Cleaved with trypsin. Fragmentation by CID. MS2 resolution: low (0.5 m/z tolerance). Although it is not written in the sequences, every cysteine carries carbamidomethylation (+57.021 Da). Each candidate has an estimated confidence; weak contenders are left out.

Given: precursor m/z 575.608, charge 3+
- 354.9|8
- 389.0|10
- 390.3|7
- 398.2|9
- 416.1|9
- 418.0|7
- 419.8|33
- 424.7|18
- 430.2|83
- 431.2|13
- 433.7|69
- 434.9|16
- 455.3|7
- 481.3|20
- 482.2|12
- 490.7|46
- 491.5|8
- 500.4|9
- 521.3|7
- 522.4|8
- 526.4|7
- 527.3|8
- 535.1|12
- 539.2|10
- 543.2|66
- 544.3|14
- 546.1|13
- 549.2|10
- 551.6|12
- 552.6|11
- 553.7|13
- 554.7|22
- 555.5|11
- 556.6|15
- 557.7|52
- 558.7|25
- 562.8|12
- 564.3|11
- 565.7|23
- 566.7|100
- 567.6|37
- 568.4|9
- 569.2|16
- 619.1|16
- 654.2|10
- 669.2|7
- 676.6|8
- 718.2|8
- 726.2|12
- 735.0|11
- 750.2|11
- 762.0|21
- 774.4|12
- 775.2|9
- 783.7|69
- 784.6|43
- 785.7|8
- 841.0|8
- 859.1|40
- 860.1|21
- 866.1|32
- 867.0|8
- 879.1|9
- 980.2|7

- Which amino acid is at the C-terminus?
  Lysine, written K.

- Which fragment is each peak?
  418.0 → y(4)
546.1 → y(5) +Q
762.0 → y(7) +SE
859.1 → y(8) +P
430.2 → y(8)^2+
619.1 → y(12)^2+
669.2 → y(13)^2+ +V
726.2 → y(14)^2+ +D
783.7 → y(15)^2+ +D
389.0 → b(4)
398.2 → b(8)^2+
866.1 → b(9) +A
433.7 → b(9)^2+
654.2 → b(13)^2+
860.1 → y(8) iso1
867.0 → b(9) iso1

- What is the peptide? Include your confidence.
  SADDVAHVAPSEQPSSK
Certainty: almost certain

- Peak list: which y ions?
  y4, y5, y7, y8, y12, y13, y14 and y15.

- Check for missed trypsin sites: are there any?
  None were missed.